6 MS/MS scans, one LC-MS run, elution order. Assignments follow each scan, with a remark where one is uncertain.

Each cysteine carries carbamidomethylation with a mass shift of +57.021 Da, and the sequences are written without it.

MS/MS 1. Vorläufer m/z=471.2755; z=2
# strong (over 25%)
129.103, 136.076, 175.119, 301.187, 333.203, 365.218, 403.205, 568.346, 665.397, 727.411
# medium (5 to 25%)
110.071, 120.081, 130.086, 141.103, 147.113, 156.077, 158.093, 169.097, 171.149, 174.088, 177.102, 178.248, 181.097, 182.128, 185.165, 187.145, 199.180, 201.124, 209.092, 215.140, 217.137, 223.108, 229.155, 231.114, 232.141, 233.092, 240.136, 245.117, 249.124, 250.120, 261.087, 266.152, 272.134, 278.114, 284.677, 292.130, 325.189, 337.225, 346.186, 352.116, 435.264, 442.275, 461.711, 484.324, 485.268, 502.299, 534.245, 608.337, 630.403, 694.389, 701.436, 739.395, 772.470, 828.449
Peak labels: 175.119 = y1 +R, 484.324 = y4 +PLV, 727.411 = y7 +GGE, 828.449 = y8 +T, 215.140 = b2 +LT, 158.093 = y1-NH3, 187.145 = a2
First choice: LTGGEPLVR (leaning, 65%)

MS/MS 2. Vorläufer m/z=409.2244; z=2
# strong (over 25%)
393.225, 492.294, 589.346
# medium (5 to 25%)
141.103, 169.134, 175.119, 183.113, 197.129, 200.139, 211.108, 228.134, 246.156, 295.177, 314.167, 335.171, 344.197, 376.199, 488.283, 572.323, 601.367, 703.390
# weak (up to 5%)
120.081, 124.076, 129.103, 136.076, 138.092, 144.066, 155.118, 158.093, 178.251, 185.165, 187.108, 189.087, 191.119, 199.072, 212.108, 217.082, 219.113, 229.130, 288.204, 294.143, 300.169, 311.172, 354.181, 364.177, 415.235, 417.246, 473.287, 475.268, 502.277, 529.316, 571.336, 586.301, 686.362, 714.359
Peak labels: 175.119 = y1 +R, 288.204 = y2 +I, 417.246 = y3 +E, 488.283 = y4 +A, 601.367 = y5 +L, 217.082 = b2 +DT, 158.093 = y1-NH3, 199.072 = b2-H2O, 189.087 = a2
First choice: DTLAEIR (fairly confident, 85%)
Mass error: +0.1 ppm; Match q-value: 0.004; Stretches of unproven order: D1-T2

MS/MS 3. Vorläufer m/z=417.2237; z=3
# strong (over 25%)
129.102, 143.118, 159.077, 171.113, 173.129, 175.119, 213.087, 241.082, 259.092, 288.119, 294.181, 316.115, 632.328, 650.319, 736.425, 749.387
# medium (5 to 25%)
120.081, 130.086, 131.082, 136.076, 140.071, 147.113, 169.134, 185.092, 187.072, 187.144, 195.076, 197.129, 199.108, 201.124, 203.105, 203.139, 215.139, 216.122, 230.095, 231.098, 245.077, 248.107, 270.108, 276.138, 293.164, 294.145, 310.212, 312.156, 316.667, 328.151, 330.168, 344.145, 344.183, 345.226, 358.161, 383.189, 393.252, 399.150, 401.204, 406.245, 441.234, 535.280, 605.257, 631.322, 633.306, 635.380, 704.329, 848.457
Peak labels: no ion series assigned
First choice: no reliable match

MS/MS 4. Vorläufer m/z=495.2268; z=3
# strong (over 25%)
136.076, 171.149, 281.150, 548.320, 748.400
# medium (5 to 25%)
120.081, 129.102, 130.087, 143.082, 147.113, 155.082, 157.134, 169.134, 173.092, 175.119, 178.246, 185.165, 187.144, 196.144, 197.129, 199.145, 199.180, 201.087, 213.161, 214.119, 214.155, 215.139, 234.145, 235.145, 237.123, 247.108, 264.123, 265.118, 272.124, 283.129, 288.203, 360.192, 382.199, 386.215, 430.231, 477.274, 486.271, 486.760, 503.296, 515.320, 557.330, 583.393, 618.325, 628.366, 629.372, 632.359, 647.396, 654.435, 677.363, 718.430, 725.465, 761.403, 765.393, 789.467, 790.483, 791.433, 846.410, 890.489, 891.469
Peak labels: no ion series assigned
First choice: none found

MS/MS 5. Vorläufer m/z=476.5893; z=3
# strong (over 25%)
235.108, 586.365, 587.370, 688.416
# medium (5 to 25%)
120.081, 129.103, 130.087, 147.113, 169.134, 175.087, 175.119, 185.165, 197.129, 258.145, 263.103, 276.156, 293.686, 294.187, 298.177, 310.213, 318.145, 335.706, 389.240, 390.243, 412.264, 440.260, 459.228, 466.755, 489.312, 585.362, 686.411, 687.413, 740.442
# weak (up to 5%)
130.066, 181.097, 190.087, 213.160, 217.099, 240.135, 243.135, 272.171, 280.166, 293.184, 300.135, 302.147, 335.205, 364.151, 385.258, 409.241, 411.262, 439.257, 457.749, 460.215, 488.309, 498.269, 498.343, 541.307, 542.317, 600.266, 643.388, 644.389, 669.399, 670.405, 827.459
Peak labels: no ion series assigned
First choice: no reliable match

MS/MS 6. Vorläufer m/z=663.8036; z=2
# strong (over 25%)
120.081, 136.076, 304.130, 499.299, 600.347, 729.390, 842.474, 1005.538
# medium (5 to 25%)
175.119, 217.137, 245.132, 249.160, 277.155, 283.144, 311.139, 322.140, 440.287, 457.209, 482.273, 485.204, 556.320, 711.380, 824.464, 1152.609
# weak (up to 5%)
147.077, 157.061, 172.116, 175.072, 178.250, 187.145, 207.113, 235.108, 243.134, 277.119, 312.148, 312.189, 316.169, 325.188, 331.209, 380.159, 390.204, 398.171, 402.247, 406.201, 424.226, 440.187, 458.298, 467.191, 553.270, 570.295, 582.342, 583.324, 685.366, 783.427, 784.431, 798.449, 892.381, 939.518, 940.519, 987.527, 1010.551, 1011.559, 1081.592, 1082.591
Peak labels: no ion series assigned
First choice: no peptide assigned
Some peaks fit a peptide that may have been co-isolated: MLAAGVLDDPPVK (2+, m/z 663.36): 245.132 = b2, 316.169 = b3, 440.287 = y4, 783.427 = y7, 939.518 = y9, 1010.551 = y10, 1081.592 = y11

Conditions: Organism(s): Moorella thermoacetica ATCC 39073. Recorded for this sample: strain: ATCC 39073. The digest was prepared with trypsin. Instrument: Orbitrap Fusion Lumos; fragmentation: HCD.